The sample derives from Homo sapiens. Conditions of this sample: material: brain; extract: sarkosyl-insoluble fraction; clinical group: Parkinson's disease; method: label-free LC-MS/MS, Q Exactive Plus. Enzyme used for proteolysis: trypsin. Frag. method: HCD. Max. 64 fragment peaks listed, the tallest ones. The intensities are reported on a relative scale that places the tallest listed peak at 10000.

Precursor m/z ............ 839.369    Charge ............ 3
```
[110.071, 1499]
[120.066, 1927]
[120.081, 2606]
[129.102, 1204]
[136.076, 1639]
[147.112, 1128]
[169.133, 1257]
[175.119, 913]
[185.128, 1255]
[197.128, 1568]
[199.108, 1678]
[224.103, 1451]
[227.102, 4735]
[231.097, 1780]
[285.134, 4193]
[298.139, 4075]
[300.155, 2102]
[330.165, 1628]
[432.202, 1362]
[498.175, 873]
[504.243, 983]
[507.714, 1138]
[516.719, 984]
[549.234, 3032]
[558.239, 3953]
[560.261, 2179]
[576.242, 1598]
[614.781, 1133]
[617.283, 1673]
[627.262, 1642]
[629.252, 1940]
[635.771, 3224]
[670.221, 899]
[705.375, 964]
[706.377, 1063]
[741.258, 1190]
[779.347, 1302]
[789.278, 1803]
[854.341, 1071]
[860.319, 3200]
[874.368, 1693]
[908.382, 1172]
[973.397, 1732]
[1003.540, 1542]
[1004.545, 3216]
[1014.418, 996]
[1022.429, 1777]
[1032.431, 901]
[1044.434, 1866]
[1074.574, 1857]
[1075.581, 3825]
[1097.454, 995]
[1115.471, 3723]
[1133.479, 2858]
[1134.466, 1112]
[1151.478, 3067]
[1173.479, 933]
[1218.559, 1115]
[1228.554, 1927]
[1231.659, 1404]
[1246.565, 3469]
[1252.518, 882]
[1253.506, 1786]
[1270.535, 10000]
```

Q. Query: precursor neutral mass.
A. Subtract 1.00728 from the m/z and multiply the result by 3: 2515.085 Da.

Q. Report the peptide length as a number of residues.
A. The peptide has 22 residues.

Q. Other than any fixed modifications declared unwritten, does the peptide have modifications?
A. Yes, specifically carbamidomethylation on C7 and carbamidomethylation on C17.

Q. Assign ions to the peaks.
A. 120.066: y1 | 629.252: y5 | 789.278: y6 | 860.319: y7 | 973.397: y8 | 1044.434: y9 | 1173.479: y10 | 1270.535: y11 | 635.771: y11^2 | 285.134: b2 | 432.202: b3 | 560.261: b4 | 617.283: b5 | 874.368: b7 | 1032.431: b9 | 516.719: b9^2 | 1133.479: b10 | 1246.565: b11 | 231.097: y2-18 | 1252.518: y11-18 | 1253.506: y11-17 | 627.262: y11-17^2 | 1014.418: b9-18 | 507.714: b9-18^2 | 1115.471: b10-18 | 558.239: b10-18^2 | 1228.554: b11-18 | 614.781: b11-18^2 | 185.128: int AL | 199.108: int PE-28 | 227.102: int PE | 298.139: int PEA | 498.175: int AC[Carbamidomethyl]HE | 110.071: imm H | 120.081: imm F

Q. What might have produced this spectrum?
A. FHFQGPC[Carbamidomethyl]GTTLPEALAC[Carbamidomethyl]HENET
Estimated confidence: 0.99

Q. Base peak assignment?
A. Peak m/z 1270.535 -> y11: the last 11 residues (PEALACHENET), charge 1+.

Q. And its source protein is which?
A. NAD-dependent protein deacylase sirtuin-5, mitochondrial (SIRT5, Q9NXA8), residues 287 to 308.

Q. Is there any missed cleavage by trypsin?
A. There are none.

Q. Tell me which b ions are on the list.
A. b2, b3, b4, b5, b7, b9, b10 and b11.